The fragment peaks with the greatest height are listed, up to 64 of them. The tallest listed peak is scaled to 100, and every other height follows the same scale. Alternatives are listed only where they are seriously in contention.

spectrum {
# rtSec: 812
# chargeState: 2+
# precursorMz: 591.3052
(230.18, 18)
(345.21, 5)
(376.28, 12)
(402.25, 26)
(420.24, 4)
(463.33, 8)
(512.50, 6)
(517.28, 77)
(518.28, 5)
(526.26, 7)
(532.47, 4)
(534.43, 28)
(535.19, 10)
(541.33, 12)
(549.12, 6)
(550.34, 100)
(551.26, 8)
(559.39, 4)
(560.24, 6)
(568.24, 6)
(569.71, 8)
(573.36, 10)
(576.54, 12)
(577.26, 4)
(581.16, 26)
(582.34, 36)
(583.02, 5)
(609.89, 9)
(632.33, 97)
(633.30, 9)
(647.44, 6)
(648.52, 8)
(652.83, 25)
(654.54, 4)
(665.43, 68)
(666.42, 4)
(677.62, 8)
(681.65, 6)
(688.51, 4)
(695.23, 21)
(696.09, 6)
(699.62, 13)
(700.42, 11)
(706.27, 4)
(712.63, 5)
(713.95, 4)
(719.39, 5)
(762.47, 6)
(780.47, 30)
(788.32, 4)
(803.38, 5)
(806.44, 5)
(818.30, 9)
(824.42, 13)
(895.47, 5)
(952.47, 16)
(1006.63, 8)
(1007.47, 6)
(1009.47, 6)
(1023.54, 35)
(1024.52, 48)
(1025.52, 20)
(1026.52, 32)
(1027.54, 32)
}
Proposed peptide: [+229.1629]-GDDDSSK[+229.1629] (firm, 99%)
PTMs: a TMT 6/10/11-plex tag on the N-terminus and a TMT 6/10/11-plex tag on K7
Monoisotopic mass: 1180.5977 Da
Mass error: -1.6 ppm
Bonds covered: 6 of 6
Taxon: Mus musculus
Observed mass: 1180.596 Da
Order taken from the database: none
Interpreted peaks: y1 (376.28); y2 (463.33); y3 (550.34); y4 (665.43); y5 (780.47); y6 (895.47); b2 (402.25); b3 (517.28); b4 (632.33); b5 (719.39); b6 (806.44); y4-H2O (647.44); y5-H2O (762.47); b6-H2O (788.32); precursor-H2O 2+ (582.34); b3 isotope (518.28); y3 isotope (551.26); b4 isotope (633.30); y4 isotope (666.42)

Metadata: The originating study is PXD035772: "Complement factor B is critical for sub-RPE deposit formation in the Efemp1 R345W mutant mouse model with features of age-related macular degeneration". The sample originates from Mus musculus. Proteolysis: trypsin. Spectra were recorded on Orbitrap Fusion Lumos using CID fragmentation. Low-resolution MS/MS; allow 0.5 m/z on fragment masses.